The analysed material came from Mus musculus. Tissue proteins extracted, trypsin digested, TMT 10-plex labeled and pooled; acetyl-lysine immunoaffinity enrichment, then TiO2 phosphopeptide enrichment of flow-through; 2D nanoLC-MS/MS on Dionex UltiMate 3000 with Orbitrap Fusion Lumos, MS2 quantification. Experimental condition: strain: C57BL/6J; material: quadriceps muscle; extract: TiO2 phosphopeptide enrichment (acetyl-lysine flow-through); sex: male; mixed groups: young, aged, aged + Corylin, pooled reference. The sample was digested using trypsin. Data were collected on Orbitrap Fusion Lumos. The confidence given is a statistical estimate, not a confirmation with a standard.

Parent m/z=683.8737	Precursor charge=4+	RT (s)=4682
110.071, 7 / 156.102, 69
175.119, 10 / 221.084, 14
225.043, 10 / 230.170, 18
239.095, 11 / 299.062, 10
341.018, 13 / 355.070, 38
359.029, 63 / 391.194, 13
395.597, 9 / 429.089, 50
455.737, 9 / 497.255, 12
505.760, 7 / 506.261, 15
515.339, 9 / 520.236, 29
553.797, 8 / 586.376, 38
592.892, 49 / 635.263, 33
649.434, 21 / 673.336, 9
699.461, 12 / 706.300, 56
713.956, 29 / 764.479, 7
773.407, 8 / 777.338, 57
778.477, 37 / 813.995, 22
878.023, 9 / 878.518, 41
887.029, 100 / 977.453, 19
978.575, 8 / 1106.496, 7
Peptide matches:
- (tmt)-LATALQK(tmt)LEEAEK(lac)AADESER: favoured
Peak labels: 175.12: y1, 230.17: cleaved tag, 391.19: y3, 515.34: b3, 520.24: y4, 586.38: b4, 592.89: b7^2, 635.26: y5, 649.43: b8^2, 699.46: b5, 706.30: y6, 713.96: b9^2, 777.34: y7, 778.48: b10^2, 814.00: b11^2, 878.52: b12^2, 977.45: y8, 978.58: b13^2, 1106.50: y9